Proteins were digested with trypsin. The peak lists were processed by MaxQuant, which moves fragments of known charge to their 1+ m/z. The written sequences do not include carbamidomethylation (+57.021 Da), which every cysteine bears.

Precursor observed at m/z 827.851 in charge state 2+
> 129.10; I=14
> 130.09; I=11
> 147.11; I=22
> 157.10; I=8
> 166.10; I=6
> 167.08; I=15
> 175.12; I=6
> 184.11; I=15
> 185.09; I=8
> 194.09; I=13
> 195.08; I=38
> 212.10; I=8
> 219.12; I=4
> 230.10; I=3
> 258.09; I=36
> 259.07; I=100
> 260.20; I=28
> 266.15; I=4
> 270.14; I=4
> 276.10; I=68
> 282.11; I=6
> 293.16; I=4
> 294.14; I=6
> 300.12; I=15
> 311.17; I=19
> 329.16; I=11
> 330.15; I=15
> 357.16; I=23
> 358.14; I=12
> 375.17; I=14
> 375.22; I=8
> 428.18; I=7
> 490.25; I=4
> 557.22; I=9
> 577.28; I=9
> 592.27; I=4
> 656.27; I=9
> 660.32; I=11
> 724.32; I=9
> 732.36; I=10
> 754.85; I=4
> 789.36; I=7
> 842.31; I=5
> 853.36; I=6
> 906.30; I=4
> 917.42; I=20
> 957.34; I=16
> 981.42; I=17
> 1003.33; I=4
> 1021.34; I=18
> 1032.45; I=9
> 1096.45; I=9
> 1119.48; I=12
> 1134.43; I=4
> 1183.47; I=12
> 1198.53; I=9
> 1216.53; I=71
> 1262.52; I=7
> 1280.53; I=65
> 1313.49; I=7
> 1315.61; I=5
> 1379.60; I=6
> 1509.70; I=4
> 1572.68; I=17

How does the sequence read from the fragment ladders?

Precursor neutral mass is 1653.687 Da (m/z 827.851, charge state 2+).

y series, reading in from the C-terminus, initial value water plus a proton (19.018):
y1 147.11: +128.09 = K
y2 260.20: +113.09 = L/I
y3 375.22: +115.02 = D
y4 490.25: +115.03 = D
y5 577.28: +87.03 = S
y6 724.32: +147.04 = M(+15.99)
y7 853.36: +129.04 = E
y ion 981.42: +128.06 = a gap that may be Q, or A + G (this step gives no order)
y ion 1096.45: +115.03 = D
y ion 1183.47: +87.02 = S
y ion 1280.53: +97.06 = P
y ion 1379.60: +99.07 = V
MH+ minus the last y ion: 275.09 = a gap that may be M(+15.99) + Q (this step gives no order)

b-ion series, N-terminus onward, starting at 1.007 (a proton):
b2 276.10: +275.09 = a gap that may be M(+15.99) + Q (this step gives no order)
b3 375.17: +99.07 = V

Combined: (275.09 Da)VPSD(128.06 Da)EM[+15.9949]SDDLK. These steps give only the mass of each gap. Mass does not tell L from I, so L stands for either.

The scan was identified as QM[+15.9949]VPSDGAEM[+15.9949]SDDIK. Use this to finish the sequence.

QM[+15.9949] weighs 275.094, for the gap of 275.09.
GA weighs 128.059, for the gap of 128.06.
The peptide's calculated mass is 1653.686 Da.

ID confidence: 99%
Ions assigned: 129.10 (y1-H2O), 130.09 (y1-NH3), 147.11 (y1), 157.10 (int PS-CO), 167.08 (int PS-H2O), 185.09 (int PS), 212.10 (b2-CH4SO), 258.09 (b2-H2O), 259.07 (b2-NH3), 260.20 (y2), 276.10 (b2), 282.11 (int PSD-H2O), 300.12 (int PSD), 311.17 (b3-CH4SO), 357.16 (b3-H2O), 358.14 (b3-NH3), 375.17 (b3), 375.22 (y3), 428.18 (int PSDGA), 490.25 (y4), 557.22 (int PSDGAE), 577.28 (y5), 656.27 (b6-H2O), 660.32 (y6-CH4SO), 724.32 (y6), 789.36 (y7-CH4SO), 853.36 (y7), 917.42 (y9-CH4SO), 981.42 (y9), 1032.45 (y10-CH4SO), 1096.45 (y10), 1119.48 (y11-CH4SO), 1183.47 (y11), 1216.53 (y12-CH4SO), 1262.52 (y12-H2O), 1280.53 (y12), 1379.60 (y13)